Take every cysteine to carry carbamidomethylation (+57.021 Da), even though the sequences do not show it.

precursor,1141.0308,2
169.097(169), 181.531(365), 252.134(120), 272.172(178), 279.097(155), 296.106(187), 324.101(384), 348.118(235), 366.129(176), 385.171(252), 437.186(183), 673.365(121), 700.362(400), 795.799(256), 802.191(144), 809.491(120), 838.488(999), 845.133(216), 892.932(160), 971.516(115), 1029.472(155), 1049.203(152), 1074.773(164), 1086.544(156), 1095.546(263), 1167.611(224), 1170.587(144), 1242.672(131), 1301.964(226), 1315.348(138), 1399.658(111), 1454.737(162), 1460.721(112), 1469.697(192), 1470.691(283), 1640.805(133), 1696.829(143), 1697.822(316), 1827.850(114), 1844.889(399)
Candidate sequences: no confident match
Observed mass: 2280.047 Da

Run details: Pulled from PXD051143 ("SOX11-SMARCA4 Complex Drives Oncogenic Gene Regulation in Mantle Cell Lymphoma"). In terms of species, the sample is from Homo sapiens. Sample conditions: strain: JVM2; material: nuclear protein extract; genotype: BioID2-SOX11 fusion; treatment: doxycycline 0.1 ug/mL and biotin 50 uM; time: 24 h; extract: streptavidin pull-down of biotinylated proteins. Digest: trypsin. Fragment spectra were generated by HCD and measured on Orbitrap Fusion Lumos.